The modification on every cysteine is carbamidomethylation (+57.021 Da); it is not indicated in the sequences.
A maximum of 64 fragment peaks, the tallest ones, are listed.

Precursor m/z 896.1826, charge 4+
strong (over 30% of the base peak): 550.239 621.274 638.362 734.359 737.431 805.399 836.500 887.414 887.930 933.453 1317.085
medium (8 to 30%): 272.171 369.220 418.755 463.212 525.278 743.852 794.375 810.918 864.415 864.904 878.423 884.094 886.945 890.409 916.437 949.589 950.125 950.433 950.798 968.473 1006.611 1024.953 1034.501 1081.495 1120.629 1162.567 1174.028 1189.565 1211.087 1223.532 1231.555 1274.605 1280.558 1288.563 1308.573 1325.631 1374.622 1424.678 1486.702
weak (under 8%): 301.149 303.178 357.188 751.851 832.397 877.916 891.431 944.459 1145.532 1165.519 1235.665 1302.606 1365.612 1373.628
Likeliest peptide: KNNPAIVVIGNN(+0.98)GQINYDHQNDGATQALASCQR, fairly high, 95%
Precursor mass error: -1.8 ppm | Explained intensity: 70% | Bonds covered: 21 of 32 | From protein: Protein ERGIC-53 (Lman1, Q9D0F3) | Species: Mus musculus
Interpreted peaks: 301.149: internal ATQ | 303.178: y(2) | 357.188: b(3) | 369.220: b(7) 2+ | 418.755: b(8) 2+ | 463.212: y(3) | 525.278: b(5) | 550.239: y(4) | 621.274: y(5) | 638.362: b(6) | 734.359: y(6) | 737.431: b(7) | 805.399: y(7) | 836.500: b(8) | 916.437: y(8)-NH3 | 933.453: y(8) | 949.589: b(9) | 950.125: b(27) 3+ | 1006.611: b(10) | 1024.953: y(18) 2+ | 1034.501: y(9) | 1081.495: y(19) 2+ | 1120.629: b(11) | 1145.532: y(20) 2+ | 1162.567: y(11) | 1165.519: y(21)-NH3 2+ | 1174.028: y(21) 2+ | 1231.555: y(22) 2+ | 1235.665: b(12) | 1274.605: b(24) 2+ | 1288.563: y(23) 2+ | 1308.573: y(24)-NH3 2+ | 1317.085: y(24) 2+ | 1373.628: y(25) 2+ | 1374.622: y(13)-NH3 | 1424.678: b(27) 2+

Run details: Origin (species): Mus musculus. Experimental condition: strain: C57BL/6; material: jejunum enterocytes. Proteins were digested with trypsin. Fragmentation mode: HCD.